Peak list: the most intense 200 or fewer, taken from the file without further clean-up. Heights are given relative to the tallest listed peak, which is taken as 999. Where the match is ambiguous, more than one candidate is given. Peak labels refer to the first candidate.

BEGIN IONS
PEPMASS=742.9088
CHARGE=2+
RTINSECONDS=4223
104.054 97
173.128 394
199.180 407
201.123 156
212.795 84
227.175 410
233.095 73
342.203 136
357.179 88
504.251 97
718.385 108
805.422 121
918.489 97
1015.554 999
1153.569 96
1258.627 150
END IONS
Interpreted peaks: 504.25: y5; 718.39: y7 +TL; 805.42: y8 +S; 918.49: y9 +L; 1015.55: y10 +P; 1258.63: y12 +DQ; 227.18: b2 +IL; 342.20: b3 +D; 199.18: a2; 173.13: int(LS-CO); 201.12: int(LS); 357.18: int(LDQ)
Plausible peptides:
  ILDQPLSTLSGGQR, 99%
Formula: C63H109N19O22 | Monoisotopic mass: 1483.7995 Da | Error: +2.4 ppm | Precursor neutral mass: 1483.803 Da

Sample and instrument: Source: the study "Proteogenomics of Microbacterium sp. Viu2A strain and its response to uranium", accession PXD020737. The biological material was derived from Microbacterium sp. The sample: strain: Viu2A. Proteins were cut into peptides with trypsin. These spectra were measured on Q Exactive HF.